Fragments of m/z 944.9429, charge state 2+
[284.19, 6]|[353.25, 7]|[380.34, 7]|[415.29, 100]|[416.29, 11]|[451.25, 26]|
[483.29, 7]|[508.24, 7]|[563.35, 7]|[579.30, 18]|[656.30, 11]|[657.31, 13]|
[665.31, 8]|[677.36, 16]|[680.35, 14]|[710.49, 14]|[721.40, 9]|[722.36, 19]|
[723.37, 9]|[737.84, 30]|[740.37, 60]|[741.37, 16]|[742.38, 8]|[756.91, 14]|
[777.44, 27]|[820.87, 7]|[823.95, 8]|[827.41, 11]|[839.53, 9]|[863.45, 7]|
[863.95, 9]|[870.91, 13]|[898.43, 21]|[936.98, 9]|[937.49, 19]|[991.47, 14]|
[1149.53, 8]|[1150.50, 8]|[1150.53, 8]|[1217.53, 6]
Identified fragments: 415.29 -> y4, 740.37 -> b7, 898.43 -> b9, 937.49 -> b10-H2O, 722.36 -> b7-H2O, 677.36 -> y6, 741.37 -> b7 M+1, 991.47 -> y9, 416.29 -> y4 M+1, 827.41 -> b8, 1149.53 -> y11, 508.24 -> b5-H2O
First choice: EQPGNTISAGQEDFPSVL
Match confidence: 0.90
Precursor mass error: -7.3 ppm; Backbone bonds with an ion: 5 of 17; Protein's organism: Homo sapiens; Neutral mass: 1887.871 Da; Termini: one end was not made by the enzyme

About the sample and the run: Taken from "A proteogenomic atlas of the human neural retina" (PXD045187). Species sampled: Homo sapiens. Conditions of this sample: material: neural retina; clinical group: healthy (no visual impairment). Cleavage enzyme: chymotrypsin. Instrument for these spectra: timsTOF Pro 2. The fragment scans are low resolution (about ±0.5 m/z).